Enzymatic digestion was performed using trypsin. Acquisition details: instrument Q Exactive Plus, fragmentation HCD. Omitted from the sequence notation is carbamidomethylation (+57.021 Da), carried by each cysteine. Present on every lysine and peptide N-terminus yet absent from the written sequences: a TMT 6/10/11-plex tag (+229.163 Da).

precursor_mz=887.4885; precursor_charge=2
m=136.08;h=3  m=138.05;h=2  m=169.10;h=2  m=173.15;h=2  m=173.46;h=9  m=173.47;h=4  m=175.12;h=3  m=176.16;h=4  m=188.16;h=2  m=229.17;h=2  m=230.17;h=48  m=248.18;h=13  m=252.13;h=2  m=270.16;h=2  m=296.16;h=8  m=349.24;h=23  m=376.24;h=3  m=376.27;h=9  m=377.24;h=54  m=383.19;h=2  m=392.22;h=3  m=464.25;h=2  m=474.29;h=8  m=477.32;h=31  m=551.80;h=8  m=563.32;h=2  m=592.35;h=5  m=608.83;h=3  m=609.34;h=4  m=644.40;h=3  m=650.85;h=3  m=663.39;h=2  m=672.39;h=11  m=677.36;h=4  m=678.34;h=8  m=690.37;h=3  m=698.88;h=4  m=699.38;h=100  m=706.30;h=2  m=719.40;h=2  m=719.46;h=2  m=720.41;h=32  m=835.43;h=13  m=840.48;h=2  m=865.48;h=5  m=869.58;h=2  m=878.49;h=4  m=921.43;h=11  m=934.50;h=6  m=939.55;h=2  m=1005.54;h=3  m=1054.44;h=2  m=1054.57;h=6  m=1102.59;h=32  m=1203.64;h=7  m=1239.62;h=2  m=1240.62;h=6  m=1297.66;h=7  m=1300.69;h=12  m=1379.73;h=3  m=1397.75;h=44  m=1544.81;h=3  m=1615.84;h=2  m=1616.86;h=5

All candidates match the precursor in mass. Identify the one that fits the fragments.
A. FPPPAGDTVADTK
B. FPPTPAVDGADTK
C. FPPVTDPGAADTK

Result: B, FPPTPAVDGADTK. How many b and y ions match? 12 for A, 22 for B and 12 for C.

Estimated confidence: 0.99
Peak assignments: 376.27 [y1]; 477.32 [y2]; 592.35 [y3]; 663.39 [y4]; 720.41 [y5]; 835.43 [y6]; 934.50 [y7]; 1005.54 [y8]; 1102.59 [y9]; 551.80 [y9++]; 1203.64 [y10]; 1300.69 [y11]; 650.85 [y11++]; 1397.75 [y12]; 699.38 [y12++]; 377.24 [b1]; 474.29 [b2]; 672.39 [b4]; 840.48 [b6]; 939.55 [b7]; 1054.57 [b8]; 1297.66 [b11]; 1379.73 [y12-H2O]; 690.37 [y12-H2O++]; 349.24 [a1]; 644.40 [a4]; 878.49 [prec-H2O++]; 169.10 [int. PA]; 296.16 [int. PPT]; 383.19 [int. PAVD]; 464.25 [int. PPTPA]; 563.32 [int. PPTPAV]; 230.17 [whole tag]